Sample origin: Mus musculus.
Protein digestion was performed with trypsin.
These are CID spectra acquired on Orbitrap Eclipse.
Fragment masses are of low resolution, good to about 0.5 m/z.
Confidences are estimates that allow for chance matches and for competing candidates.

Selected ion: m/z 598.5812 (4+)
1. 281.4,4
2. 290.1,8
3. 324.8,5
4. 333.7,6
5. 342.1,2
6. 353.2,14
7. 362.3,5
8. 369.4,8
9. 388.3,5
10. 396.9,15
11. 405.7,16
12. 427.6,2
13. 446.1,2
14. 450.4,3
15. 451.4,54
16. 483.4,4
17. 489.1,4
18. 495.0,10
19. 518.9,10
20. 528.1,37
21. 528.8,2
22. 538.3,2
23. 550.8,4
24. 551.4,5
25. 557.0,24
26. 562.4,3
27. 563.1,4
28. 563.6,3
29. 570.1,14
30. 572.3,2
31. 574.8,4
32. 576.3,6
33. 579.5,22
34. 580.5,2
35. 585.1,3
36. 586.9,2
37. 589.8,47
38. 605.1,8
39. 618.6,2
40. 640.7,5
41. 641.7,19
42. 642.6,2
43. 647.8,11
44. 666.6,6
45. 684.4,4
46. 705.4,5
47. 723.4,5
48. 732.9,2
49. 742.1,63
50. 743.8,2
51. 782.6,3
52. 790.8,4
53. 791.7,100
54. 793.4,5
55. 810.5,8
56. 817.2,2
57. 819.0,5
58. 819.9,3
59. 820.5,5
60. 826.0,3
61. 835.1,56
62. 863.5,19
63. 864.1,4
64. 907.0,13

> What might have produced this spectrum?
(+304.21)-K(+304.21)PMADESDVSGSQK(+304.21)
How sure: firm, 99%

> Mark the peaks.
{"b1²⁺": 369.4, "y5²⁺": 405.7, "y1": 451.4, "b4²⁺": 518.9, "y2": 579.5, "y2 iso1": 580.5, "y3": 666.6, "y4": 723.4, "b8²⁺": 742.1, "b9²⁺": 791.7, "y5": 810.5, "b10²⁺": 835.1, "b11²⁺": 863.5, "b12²⁺": 907.0}

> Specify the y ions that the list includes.
y1, y2, y3, y4 and y5.

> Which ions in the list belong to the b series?
b1, b4, b8, b9, b10, b11 and b12.

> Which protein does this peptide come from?
Short-wave-sensitive opsin 1 (Opn1sw, P51491), residues 319 to 332.